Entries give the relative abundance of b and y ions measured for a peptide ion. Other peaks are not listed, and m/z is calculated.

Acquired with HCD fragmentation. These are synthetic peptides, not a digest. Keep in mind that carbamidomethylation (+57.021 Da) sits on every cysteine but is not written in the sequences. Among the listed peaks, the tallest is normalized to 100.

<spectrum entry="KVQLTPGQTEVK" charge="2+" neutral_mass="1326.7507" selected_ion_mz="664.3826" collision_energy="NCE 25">
<masses>147.113 228.171 246.181 356.229 375.224 379.706 430.230 469.313 476.271 477.274 541.796 550.801 570.361 591.330 600.335 604.330 661.352 724.435 758.404 852.494 859.452 953.541 972.536 1082.584 1100.595 1181.652 1199.663</masses>
<heights>15.1 16.9 24.7 12.7 3.0 4.2 1.0 18.1 5.8 2.8 17.3 11.3 39.1 4.3 6.5 1.1 3.7 0.9 100.0 4.9 44.8 2.7 34.0 24.4 36.5 14.6 25.0</heights>
<annotation>"y1" "b2" "y2" "b3" "y3" "y7(2+)" "y8(2+)" "b4" "y4" "b9(2+)" "b10(2+)" "y10(2+)" "b5" "b11(2+)" "y11(2+)" "y5" "y6" "b7" "y7" "b8" "y8" "b9" "y9" "b10" "y10" "b11" "y11"</annotation>
</spectrum>

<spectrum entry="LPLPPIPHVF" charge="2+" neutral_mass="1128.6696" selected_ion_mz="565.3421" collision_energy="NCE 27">
<masses>166.086 211.144 265.155 324.228 355.205 402.214 403.732 421.281 433.268 460.274 482.803 499.266 508.800 518.334 612.350 631.418 709.403 728.471 806.456 865.529 919.540 1016.593</masses>
<heights>3.0 47.5 4.9 26.8 1.0 1.2 64.5 4.9 18.7 5.0 12.5 16.9 11.0 1.1 1.1 4.7 14.9 1.9 100.0 7.4 14.0 2.3</heights>
<annotation>"y1" "b2" "y2" "b3" "y6(2+)" "y3" "y7(2+)" "b4" "b8(2+)" "y8(2+)" "b9(2+)" "y4" "y9(2+)" "b5" "y5" "b6" "y6" "b7" "y7" "b8" "y8" "y9"</annotation>
</spectrum>

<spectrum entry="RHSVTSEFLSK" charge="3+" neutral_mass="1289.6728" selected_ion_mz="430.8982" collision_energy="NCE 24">
<masses>147.113 147.587 191.103 234.145 240.638 247.652 291.161 294.167 312.174 334.677 347.229 355.690 381.199 399.199 406.213 455.748 472.733 480.268 494.297 529.275 567.793 572.791 581.315 623.340 668.347 710.372 797.390 811.420 910.488 944.458</masses>
<heights>17.4 6.5 23.7 23.5 29.6 3.0 31.8 21.7 4.1 5.6 12.6 6.6 57.4 15.6 13.5 5.5 9.4 41.5 41.4 2.2 7.0 2.8 10.2 25.4 3.8 74.3 12.9 100.0 5.4 8.4</heights>
<annotation>"y1" "b2(2+)" "b3(2+)" "y2" "b4(2+)" "y4(2+)" "b5(2+)" "b2" "y5(2+)" "b6(2+)" "y3" "y6(2+)" "b3" "b7(2+)" "y7(2+)" "y8(2+)" "b8(2+)" "b4" "y4" "b9(2+)" "y10(2+)" "b10(2+)" "b5" "y5" "b6" "y6" "b7" "y7" "y8" "b8"</annotation>
</spectrum>

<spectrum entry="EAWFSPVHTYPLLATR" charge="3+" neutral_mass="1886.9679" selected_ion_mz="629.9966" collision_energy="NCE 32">
<masses>175.119 201.087 276.167 335.716 347.204 387.166 460.288 534.235 536.301 573.372 585.835 634.362 670.425 677.878 751.412 833.488 844.451 879.970 934.536 1071.595 1170.663 1267.716 1354.748</masses>
<heights>10.2 15.4 3.7 13.7 12.1 9.5 20.0 1.5 69.6 11.8 7.0 63.7 100.0 83.0 53.5 46.4 24.8 3.4 68.4 33.2 7.0 6.9 2.1</heights>
<annotation>"y1" "b2" "y2" "y6(2+)" "y3" "b3" "y4" "b4" "y9(2+)" "y5" "y10(2+)" "y11(2+)" "y6" "y12(2+)" "y13(2+)" "y7" "y14(2+)" "y15(2+)" "y8" "y9" "y10" "y11" "y12"</annotation>
</spectrum>